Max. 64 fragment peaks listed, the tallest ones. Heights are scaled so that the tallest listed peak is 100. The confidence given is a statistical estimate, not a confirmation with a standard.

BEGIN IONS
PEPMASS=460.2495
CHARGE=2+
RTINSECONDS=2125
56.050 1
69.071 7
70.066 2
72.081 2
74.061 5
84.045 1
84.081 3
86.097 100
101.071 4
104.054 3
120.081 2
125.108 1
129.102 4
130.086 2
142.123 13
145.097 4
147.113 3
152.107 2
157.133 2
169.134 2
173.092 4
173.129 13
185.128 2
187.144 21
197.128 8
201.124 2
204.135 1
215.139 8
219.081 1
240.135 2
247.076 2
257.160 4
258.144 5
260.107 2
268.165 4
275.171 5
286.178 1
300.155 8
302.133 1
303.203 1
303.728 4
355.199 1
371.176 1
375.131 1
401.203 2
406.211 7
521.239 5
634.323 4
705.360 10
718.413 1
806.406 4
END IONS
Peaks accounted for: [(147.113, "y1"), (275.171, "y2"), (406.211, "y3"), (521.239, "y4"), (634.323, "y5"), (705.360, "y6"), (806.406, "y7"), (215.139, "b2"), (286.178, "b3"), (129.102, "y1-H2O"), (130.086, "y1-NH3"), (257.160, "y2-H2O"), (258.144, "y2-NH3"), (197.128, "b2-H2O"), (268.165, "b3-H2O"), (187.144, "a2"), (145.097, "internal TA-CO"), (157.133, "internal AL-CO"), (173.092, "internal TA"), (185.128, "internal AL"), (219.081, "internal DM-CO"), (247.076, "internal DM"), (260.107, "internal MQ"), (300.155, "internal ALD"), (375.131, "internal DMQ"), (401.203, "internal TALD"), (74.061, "T immonium"), (84.045, "Q-NH3 immonium"), (84.081, "K-NH3 immonium"), (86.097, "L/I immonium"), (101.071, "Q immonium"), (104.054, "M immonium")]
Top candidate: ITALDMQK
Estimated confidence: 0.99
Not ruled out: none
PTMs: none
Chemical formula: C39H70N10O13S
Precursor error: -0.0 ppm
Cleavages seen: 7 of 7
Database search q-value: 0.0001
Source protein: Ribosomal silencing factor RsfS (rsfS, A0A3F3HBU2)
Residues: 25-32
Neutral mass: 918.484 Da
Order not fixed by the main ion series: none

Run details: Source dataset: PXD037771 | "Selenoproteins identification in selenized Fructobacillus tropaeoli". organism=Fructobacillus tropaeoli. Conditions of this sample: strain: CRL 2034; material: cell-free extract; medium: MRSf; time: 24 h growth; extract: size-exclusion chromatography selenium peak fraction, trypsin digest. Digested with trypsin. The peptide ions were fragmented by HCD; the mass spectrometer was Q Exactive HF.